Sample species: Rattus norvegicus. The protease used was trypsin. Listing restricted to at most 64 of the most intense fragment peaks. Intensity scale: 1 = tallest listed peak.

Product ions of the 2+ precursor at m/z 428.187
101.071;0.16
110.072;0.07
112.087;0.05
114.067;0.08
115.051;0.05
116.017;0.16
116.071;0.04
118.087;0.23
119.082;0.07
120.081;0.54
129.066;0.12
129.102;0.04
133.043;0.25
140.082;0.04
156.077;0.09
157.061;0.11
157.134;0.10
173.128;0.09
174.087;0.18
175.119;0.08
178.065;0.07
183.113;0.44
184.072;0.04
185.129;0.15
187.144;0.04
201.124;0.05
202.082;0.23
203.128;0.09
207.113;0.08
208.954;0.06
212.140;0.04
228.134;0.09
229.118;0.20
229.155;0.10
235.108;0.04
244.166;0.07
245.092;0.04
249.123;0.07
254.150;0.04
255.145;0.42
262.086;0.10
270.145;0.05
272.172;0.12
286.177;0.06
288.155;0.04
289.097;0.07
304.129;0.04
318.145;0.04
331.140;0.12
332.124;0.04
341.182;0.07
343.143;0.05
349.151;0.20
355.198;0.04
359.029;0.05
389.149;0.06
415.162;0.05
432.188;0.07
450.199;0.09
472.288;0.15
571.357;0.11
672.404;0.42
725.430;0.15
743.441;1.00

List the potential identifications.
NSFTC(cam)QV
Probability: 95%
Competing matches: none found

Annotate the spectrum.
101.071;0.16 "Imm-Q"
110.072;0.07 "none"
112.087;0.05 "none"
114.067;0.08 "none"
115.051;0.05 "none"
116.017;0.16 "none"
116.071;0.04 "none"
118.087;0.23 "y1"
119.082;0.07 "none"
120.081;0.54 "Imm-F"
129.066;0.12 "none"
129.102;0.04 "none"
133.043;0.25 "Imm-C(cam)"
140.082;0.04 "none"
156.077;0.09 "none"
157.061;0.11 "none"
157.134;0.10 "none"
173.128;0.09 "none"
174.087;0.18 "a2"
175.119;0.08 "none"
178.065;0.07 "none"
183.113;0.44 "none"
184.072;0.04 "b2-H2O"
185.129;0.15 "none"
187.144;0.04 "none"
201.124;0.05 "none"
202.082;0.23 "b2"
203.128;0.09 "none"
207.113;0.08 "none"
208.954;0.06 "none"
212.140;0.04 "none"
228.134;0.09 "y2-H2O"
229.118;0.20 "y2-NH3"
229.155;0.10 "none"
235.108;0.04 "none"
244.166;0.07 "none"
245.092;0.04 "none"
249.123;0.07 "none"
254.150;0.04 "none"
255.145;0.42 "none"
262.086;0.10 "none"
270.145;0.05 "none"
272.172;0.12 "none"
286.177;0.06 "none"
288.155;0.04 "none"
289.097;0.07 "none"
304.129;0.04 "none"
318.145;0.04 "none"
331.140;0.12 "b3-H2O"
332.124;0.04 "b3-NH3"
341.182;0.07 "none"
343.143;0.05 "none"
349.151;0.20 "b3"
355.198;0.04 "none"
359.029;0.05 "none"
389.149;0.06 "y3-NH3"
415.162;0.05 "none"
432.188;0.07 "b4-H2O"
450.199;0.09 "b4"
472.288;0.15 "none"
571.357;0.11 "none"
672.404;0.42 "none"
725.430;0.15 "none"
743.441;1.00 "none"